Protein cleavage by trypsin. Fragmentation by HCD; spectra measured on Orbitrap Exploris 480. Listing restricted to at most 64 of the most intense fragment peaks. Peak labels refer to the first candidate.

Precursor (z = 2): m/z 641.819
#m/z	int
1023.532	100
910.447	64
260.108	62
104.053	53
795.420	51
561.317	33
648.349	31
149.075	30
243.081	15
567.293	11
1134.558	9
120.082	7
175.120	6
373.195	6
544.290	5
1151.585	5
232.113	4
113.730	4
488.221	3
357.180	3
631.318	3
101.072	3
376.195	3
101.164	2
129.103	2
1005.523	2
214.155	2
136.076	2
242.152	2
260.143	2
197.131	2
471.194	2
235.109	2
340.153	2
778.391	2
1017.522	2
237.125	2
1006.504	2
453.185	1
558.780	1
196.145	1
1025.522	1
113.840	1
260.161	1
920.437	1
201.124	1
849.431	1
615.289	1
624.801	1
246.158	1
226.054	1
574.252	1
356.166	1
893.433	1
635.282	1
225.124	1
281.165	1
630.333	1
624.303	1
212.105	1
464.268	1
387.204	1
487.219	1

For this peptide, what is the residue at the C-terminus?
R, arginine.

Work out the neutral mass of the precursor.
1281.623 Da, which is the difference m/z − 1.00728 multiplied by 2.

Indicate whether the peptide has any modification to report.
No, none to report.

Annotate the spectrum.
175.120 y1, 246.158 y2, 464.268 y4, 561.317 y5, 281.165 y5²⁺, 648.349 y6, 795.420 y7, 910.447 y8, 1023.532 y9, 1151.585 y10, 260.108 b2, 373.195 b3, 488.221 b4, 635.282 b5, 544.290 y5-NH3, 630.333 y6-H2O, 631.318 y6-NH3, 778.391 y7-NH3, 1005.523 y9-H2O, 1006.504 y9-NH3, 1134.558 y10-NH3, 567.293 y10-H2O²⁺, 243.081 b2-NH3, 356.166 b3-NH3, 471.194 b4-NH3, 232.113 a2, 214.155 internal-QL-CO, 235.109 internal-FS, 242.152 internal-QL, 357.180 internal-QLD, 387.204 internal-PAFA, 101.072 imm. Q, 104.053 imm. M, 120.082 imm. F

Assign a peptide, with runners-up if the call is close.
MQLDFSPAFAR
Assignment confidence: 0.99